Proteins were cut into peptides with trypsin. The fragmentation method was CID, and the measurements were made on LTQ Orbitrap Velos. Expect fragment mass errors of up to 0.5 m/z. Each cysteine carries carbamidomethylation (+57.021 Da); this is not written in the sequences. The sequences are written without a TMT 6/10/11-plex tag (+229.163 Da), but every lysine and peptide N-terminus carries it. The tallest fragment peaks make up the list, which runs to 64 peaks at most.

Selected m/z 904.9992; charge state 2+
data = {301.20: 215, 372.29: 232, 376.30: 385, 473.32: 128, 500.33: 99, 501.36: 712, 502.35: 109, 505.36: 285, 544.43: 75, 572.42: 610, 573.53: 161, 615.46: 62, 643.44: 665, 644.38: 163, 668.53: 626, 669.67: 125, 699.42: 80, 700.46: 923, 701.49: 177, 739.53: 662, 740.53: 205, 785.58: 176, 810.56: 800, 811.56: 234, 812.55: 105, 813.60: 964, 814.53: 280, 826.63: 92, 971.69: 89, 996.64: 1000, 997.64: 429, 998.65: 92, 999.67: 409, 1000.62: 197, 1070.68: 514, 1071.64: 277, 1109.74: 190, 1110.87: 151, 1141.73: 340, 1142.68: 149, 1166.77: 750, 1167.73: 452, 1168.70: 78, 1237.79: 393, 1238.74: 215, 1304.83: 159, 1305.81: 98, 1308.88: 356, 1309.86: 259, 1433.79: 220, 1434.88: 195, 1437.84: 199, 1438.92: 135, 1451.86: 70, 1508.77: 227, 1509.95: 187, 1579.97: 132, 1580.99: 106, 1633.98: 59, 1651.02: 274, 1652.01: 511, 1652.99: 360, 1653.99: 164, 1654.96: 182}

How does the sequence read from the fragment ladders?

Neutral precursor mass: 1807.984 Da, from m/z 904.9992 at charge 2+.

From the C-terminus, the y series, with water plus one proton (19.018) as its origin:
y1 376.30: +357.28 = K(+229.16)
y2 505.36: +129.06 = E
y3 668.53: +163.17 = Y
y4 739.53: +71.00 = A
y5 810.56: +71.03 = A
y6 996.64: +186.08 = W
y7 1109.74: +113.10 = L/I
y8 1166.77: +57.03 = G
y9 1237.79: +71.02 = A
y10 1308.88: +71.09 = A
y11 1437.84: +128.96 = E
y12 1508.77: +70.93 = A
Going from the last y ion to the whole peptide (MH+): 300.22 = A with the terminal +229.16

The b series is read from the N-terminus and starts from a proton (1.007):
b1 301.20: +300.19 = A with the terminal +229.16
b2 372.29: +71.09 = A
b3 501.36: +129.07 = E
b4 572.42: +71.06 = A
b5 643.44: +71.02 = A
b6 700.46: +57.02 = G
b7 813.60: +113.14 = L/I
b8 999.67: +186.07 = W
b9 1070.68: +71.01 = A
b10 1141.73: +71.05 = A
b11 1304.83: +163.10 = Y
b12 1433.79: +128.96 = E
From the end of the b ladder to the whole peptide (MH+, less water): 357.19 = K(+229.16)

This spectrum was matched to AAEAAGLWAAYEK, which has a computed mass of 1807.987 Da. Note that the steps do not separate L from I.

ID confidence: confident
Fragment matches: 996.64 -> y6 | 813.60 -> b7 | 700.46 -> b6 | 810.56 -> y5 | 1166.77 -> y8 | 501.36 -> b3 | 643.44 -> b5 | 739.53 -> y4 | 668.53 -> y3 | 572.42 -> b4 | 1070.68 -> b9 | 1167.73 -> y8 iso1 | 997.64 -> y6 iso1 | 999.67 -> b8 | 1237.79 -> y9 | 376.30 -> y1 | 1308.88 -> y10 | 1141.73 -> b10 | 505.36 -> y2 | 814.53 -> b7 iso1 | 1071.64 -> b9 iso1 | 1309.86 -> y10 iso1 | 811.56 -> y5 iso1 | 372.29 -> b2 | 1508.77 -> y12 | 1433.79 -> b12 | 301.20 -> b1 | 1238.74 -> y9 iso1 | 740.53 -> y4 iso1 | 1437.84 -> y11 | 1000.62 -> b8 iso1 | 1434.88 -> b12 iso1 | 1109.74 -> y7 | 1509.95 -> y12 iso1 | 701.49 -> b6 iso1 | 785.58 -> a7 | 644.38 -> b5 iso1 | 573.53 -> b4 iso1 | 1304.83 -> b11 | 1110.87 -> y7 iso1 | 1142.68 -> b10 iso1 | 1438.92 -> y11 iso1 | 473.32 -> a3 | 669.67 -> y3 iso1 | 502.35 -> b3 iso1 | 1305.81 -> b11 iso1 | 971.69 -> a8 | 544.43 -> a4 | 615.46 -> a5